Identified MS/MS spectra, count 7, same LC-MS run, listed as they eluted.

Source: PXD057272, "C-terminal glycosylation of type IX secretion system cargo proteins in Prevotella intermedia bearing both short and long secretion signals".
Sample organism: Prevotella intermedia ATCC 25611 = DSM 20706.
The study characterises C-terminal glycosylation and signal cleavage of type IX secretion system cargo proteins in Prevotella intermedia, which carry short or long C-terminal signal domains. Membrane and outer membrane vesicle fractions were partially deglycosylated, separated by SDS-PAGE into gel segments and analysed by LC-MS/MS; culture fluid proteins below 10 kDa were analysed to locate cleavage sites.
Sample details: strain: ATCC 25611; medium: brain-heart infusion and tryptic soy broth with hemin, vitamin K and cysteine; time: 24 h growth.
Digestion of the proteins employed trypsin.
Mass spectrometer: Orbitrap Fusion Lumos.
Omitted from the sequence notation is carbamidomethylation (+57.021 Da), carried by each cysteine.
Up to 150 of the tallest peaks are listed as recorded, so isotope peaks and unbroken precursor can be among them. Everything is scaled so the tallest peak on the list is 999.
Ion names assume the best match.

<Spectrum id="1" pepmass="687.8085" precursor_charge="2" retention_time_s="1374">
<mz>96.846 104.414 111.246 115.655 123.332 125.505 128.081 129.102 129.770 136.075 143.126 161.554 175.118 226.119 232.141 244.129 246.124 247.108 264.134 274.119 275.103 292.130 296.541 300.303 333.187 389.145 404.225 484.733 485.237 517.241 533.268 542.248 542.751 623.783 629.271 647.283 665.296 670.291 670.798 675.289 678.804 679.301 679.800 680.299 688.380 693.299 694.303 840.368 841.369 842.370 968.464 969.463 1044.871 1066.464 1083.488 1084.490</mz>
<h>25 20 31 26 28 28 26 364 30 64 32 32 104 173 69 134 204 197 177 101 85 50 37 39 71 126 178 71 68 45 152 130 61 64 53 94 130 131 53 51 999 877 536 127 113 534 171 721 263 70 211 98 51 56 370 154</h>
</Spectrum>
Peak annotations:
175.12 → y1
232.14 → y2
333.19 → y3
404.23 → y4
533.27 → y5
693.30 → y6
840.37 → y7
968.46 → y8
484.73 → y8++
1083.49 → y9
542.25 → y9++
623.78 → y10++
292.13 → b2
675.29 → y6-H2O
1066.46 → y9-NH3
274.12 → b2-H2O
275.10 → b2-NH3
389.15 → b3-H2O
517.24 → b4-H2O
665.30 → b5-NH3
264.13 → a2
678.80 → parent-H2O++
244.13 → int(DK)
136.08 → imm Y
485.24 → y8++ isotope
542.75 → y9++ isotope
679.30 → parent-H2O++ isotope
679.80 → parent-H2O++ 2nd isotope
680.30 → parent-H2O++ 3rd isotope
694.30 → y6 isotope
841.37 → y7 isotope
842.37 → y7 2nd isotope
969.46 → y8 isotope
1084.49 → y9 isotope
Best candidate: QYDKFCEATGR
Match probability: 0.99
Alternatives: none in contention
Intensity explained: 80%
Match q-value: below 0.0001
Observed mass: 1373.602 Da

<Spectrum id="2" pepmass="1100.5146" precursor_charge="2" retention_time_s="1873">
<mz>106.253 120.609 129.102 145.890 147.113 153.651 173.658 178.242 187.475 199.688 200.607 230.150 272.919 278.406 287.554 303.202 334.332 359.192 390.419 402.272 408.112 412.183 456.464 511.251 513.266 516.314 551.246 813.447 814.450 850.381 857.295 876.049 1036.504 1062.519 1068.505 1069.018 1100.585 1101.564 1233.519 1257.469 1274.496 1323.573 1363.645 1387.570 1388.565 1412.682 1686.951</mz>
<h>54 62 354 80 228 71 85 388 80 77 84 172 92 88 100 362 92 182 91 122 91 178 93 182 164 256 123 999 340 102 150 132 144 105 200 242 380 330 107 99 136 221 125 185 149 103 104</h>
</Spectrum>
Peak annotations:
147.11 → y1
303.20 → y3
402.27 → y4
516.31 → y5
813.45 → y8
230.15 → b2
359.19 → b3
1274.50 → b10
1387.57 → b11
129.10 → y1-H2O
1412.68 → y13-CH4SO
513.27 → b5-CH4SO
1257.47 → b10-NH3
1323.57 → b11-CH4SO
1068.51 → parent-CH4SO++
412.18 → int(PAEN)
511.25 → int(PAENV)
814.45 → y8 isotope
1388.57 → b11 isotope
Best candidate: TKEAM[+15.9949]FNCEM[+15.9949]IPAENVGVK
Match probability: 0.90
Alternatives: none in contention
Intensity explained: 56%
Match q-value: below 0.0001
Observed mass: 2199.015 Da

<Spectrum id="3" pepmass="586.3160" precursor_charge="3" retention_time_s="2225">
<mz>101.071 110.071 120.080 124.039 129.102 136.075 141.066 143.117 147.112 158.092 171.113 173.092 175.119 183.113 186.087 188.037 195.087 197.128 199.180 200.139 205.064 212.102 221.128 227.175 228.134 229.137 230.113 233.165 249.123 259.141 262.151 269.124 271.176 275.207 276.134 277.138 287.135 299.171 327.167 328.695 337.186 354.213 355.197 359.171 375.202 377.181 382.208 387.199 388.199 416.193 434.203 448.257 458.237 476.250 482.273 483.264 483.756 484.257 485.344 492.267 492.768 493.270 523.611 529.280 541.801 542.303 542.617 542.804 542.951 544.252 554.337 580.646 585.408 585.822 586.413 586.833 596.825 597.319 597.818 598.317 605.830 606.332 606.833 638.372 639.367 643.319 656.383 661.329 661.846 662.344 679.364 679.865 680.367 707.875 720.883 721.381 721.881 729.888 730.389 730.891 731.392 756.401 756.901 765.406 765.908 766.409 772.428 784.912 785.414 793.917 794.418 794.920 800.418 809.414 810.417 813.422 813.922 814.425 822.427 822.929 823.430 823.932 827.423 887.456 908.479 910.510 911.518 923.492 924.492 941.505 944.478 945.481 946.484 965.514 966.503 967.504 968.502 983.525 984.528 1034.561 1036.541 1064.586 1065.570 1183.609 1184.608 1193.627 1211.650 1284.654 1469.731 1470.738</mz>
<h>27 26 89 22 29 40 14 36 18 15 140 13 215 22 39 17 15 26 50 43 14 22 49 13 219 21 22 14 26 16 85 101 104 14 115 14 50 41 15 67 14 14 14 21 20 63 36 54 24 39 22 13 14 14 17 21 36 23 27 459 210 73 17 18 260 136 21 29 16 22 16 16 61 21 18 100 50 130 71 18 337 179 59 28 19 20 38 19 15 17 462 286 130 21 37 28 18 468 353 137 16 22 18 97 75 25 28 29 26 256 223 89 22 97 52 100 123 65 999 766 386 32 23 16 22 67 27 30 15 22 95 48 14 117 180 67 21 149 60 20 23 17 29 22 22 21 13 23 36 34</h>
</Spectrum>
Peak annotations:
175.12 → y1
387.20 → y3
656.38 → y5
328.70 → y5++
983.53 → y8
492.27 → y8++
541.80 → y9++
605.83 → y10++
679.36 → y11++
729.89 → y12++
765.41 → y13++
793.92 → y14++
822.43 → y15++
171.11 → b2
228.13 → b3
299.17 → b4
158.09 → y1-NH3
638.37 → y5-H2O
965.51 → y8-H2O
966.50 → y8-NH3
483.26 → y8-H2O++
483.76 → y8-NH3++
1064.59 → y9-H2O
1065.57 → y9-NH3
1193.63 → y10-NH3
596.83 → y10-H2O++
597.32 → y10-NH3++
720.88 → y12-H2O++
784.91 → y14-H2O++
813.42 → y15-H2O++
813.92 → y15-NH3++
382.21 → b5-H2O
529.28 → b6-H2O
756.40 → b8-H2O
143.12 → a2
200.14 → a3
271.18 → a4
580.65 → parent-NH3+++
173.09 → int(AT)
186.09 → int(GGA)
197.13 → int(VP)
212.10 → int(GAT-H2O)
221.13 → int(TF-CO)
230.11 → int(GAT)
249.12 → int(TF)
276.13 → int(FQ)
287.14 → int(GGAT)
359.17 → int(TFQ-H2O)
375.20 → int(FQV)
377.18 → int(TFQ)
476.25 → int(TFQV)
482.27 → int(IRPD)
101.07 → imm Q
120.08 → imm F
229.14 → b3 isotope
277.14 → int(FQ) isotope
388.20 → y3 isotope
484.26 → y8-NH3++ isotope
492.77 → y8++ isotope
493.27 → y8++ 2nd isotope
542.30 → y9++ isotope
542.80 → y9++ 2nd isotope
597.82 → y10-NH3++ isotope
598.32 → y10-NH3++ 2nd isotope
606.33 → y10++ isotope
606.83 → y10++ 2nd isotope
679.87 → y11++ isotope
680.37 → y11++ 2nd isotope
721.38 → y12-H2O++ isotope
721.88 → y12-H2O++ 2nd isotope
730.39 → y12++ isotope
730.89 → y12++ 2nd isotope
731.39 → y12++ 3rd isotope
765.91 → y13++ isotope
766.41 → y13++ 2nd isotope
785.41 → y14-H2O++ isotope
794.42 → y14++ isotope
794.92 → y14++ 2nd isotope
814.43 → y15-NH3++ isotope
822.93 → y15++ isotope
823.43 → y15++ 2nd isotope
823.93 → y15++ 3rd isotope
967.50 → y8-NH3 isotope
968.50 → y8-NH3 2nd isotope
984.53 → y8 isotope
Best candidate: IGGATFQVPTEIRPDR
Match probability: 0.99
Alternatives: none in contention
Intensity explained: 84%
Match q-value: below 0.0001
Observed mass: 1755.926 Da

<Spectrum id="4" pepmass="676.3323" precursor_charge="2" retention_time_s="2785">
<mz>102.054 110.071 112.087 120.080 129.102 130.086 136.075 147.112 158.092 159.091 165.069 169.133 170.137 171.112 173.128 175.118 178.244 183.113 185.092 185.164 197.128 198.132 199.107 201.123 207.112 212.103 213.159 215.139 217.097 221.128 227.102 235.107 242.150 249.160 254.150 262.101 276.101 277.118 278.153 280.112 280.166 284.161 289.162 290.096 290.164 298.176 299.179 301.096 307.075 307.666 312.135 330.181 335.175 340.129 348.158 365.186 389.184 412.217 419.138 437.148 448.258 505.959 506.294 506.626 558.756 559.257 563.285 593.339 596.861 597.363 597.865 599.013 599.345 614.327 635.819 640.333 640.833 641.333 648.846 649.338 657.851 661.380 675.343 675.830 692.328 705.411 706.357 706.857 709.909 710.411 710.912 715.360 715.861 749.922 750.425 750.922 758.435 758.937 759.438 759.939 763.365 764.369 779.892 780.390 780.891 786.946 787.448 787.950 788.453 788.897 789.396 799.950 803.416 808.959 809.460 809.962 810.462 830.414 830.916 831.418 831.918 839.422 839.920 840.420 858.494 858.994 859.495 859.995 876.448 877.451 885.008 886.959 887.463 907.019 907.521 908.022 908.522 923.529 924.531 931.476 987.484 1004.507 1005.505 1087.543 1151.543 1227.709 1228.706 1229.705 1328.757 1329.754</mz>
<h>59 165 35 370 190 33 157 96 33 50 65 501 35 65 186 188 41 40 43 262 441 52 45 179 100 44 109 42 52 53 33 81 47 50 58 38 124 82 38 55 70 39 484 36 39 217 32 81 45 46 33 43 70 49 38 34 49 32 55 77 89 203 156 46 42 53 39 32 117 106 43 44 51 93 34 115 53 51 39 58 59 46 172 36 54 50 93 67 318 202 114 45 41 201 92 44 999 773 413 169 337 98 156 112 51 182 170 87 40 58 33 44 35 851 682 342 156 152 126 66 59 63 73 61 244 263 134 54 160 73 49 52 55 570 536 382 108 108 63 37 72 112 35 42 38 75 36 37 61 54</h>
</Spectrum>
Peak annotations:
147.11 → y1
278.15 → y2
335.18 → y3
448.26 → y4
563.29 → y5
692.33 → y6
763.37 → y7
876.45 → y8
1004.51 → y9
1151.54 → y10
201.12 → b2
348.16 → b3
129.10 → y1-H2O
130.09 → y1-NH3
987.48 → y9-NH3
1087.54 → y10-CH4SO
183.11 → b2-H2O
284.16 → b3-CH4SO
412.22 → b4-CH4SO
173.13 → a2
102.05 → imm E
764.37 → y7 isotope
877.45 → y8 isotope
1005.51 → y9 isotope
Best candidate: SLM[+15.9949]QIAEDLGMK
Match probability: 0.90
Alternatives: none in contention
Intensity explained: 11%
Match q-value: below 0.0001
Observed mass: 1350.650 Da

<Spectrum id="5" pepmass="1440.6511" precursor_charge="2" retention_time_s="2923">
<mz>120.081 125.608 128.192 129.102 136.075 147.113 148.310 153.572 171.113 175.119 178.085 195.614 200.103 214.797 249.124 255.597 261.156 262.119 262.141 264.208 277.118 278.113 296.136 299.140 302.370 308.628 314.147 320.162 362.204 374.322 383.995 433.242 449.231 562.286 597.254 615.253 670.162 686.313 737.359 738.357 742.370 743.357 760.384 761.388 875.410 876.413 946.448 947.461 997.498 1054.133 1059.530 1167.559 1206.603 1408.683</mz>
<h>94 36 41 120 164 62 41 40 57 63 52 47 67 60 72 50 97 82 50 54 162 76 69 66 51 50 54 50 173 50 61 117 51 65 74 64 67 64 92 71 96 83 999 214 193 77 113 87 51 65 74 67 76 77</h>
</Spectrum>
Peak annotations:
147.11 → y1
261.16 → y2
362.20 → y3
433.24 → y4
562.29 → y5
760.38 → y7
875.41 → y8
946.45 → y9
1059.53 → y10
1206.60 → y11
277.12 → b2
129.10 → y1-H2O
742.37 → y7-H2O
743.36 → y7-NH3
686.31 → b6-NH3
249.12 → a2
200.10 → int(QA)
278.11 → int(NY)
314.15 → int(QAN)
120.08 → imm F
136.08 → imm Y
761.39 → y7 isotope
876.41 → y8 isotope
Best candidate: EFIQANYTGYDGDAEFLADPTEATNK
Match probability: 0.90
Alternatives: none in contention
Intensity explained: 64%
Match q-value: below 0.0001
Observed mass: 2879.288 Da

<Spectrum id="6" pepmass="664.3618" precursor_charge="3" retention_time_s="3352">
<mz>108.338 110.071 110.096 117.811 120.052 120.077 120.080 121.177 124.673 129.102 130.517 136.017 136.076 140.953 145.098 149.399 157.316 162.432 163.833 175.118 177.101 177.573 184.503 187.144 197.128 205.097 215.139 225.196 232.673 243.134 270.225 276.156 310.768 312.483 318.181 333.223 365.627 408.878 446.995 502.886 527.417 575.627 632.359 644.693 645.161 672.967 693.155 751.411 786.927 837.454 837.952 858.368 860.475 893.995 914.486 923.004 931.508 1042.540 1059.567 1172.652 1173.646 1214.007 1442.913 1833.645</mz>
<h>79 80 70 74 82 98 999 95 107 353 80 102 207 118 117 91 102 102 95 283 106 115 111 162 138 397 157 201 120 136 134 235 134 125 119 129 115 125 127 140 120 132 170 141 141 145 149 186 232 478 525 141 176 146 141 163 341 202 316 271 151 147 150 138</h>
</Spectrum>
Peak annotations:
276.16 → y2
632.36 → y5
860.48 → y7
931.51 → y8
1059.57 → y9
1172.65 → y10
751.41 → y13++
786.93 → y14++
837.45 → y15++
894.00 → y16++
205.10 → b2
318.18 → b3
129.10 → y1-H2O
177.10 → a2
187.14 → int(LT-CO)
197.13 → int(LT-H2O)
215.14 → int(LT)
243.13 → int(EL)
120.08 → imm F
837.95 → y15++ isotope
1173.65 → y10 isotope
Best candidate: FGLTASELLQALDKLDEK
Match probability: 0.99
Alternatives: none in contention
Intensity explained: 51%
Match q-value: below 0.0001
Observed mass: 1990.064 Da

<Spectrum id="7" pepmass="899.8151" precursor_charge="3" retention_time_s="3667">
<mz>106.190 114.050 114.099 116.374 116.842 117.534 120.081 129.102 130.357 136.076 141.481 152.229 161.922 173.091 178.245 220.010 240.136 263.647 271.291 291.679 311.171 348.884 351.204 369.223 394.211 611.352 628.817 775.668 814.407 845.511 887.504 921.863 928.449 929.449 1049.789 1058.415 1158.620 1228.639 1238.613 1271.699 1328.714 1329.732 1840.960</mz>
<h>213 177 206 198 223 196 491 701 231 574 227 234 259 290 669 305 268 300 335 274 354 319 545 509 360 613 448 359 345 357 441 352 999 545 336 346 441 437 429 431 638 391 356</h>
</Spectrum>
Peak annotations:
351.20 → y3
611.35 → y5
887.50 → y7
1158.62 → y10
1271.70 → y11
1328.71 → y12
814.41 → b7
928.45 → b8
628.82 → b11++
129.10 → y1-H2O
120.08 → b2-NH3++
1238.61 → b11-H2O
173.09 → int(TA)
136.08 → imm Y
929.45 → b8 isotope
Best candidate: VRETAEQNINTIGLDGVLYFLGFK
Match probability: 0.90
Alternatives: none in contention
Intensity explained: 47%
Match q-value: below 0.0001
Observed mass: 2696.423 Da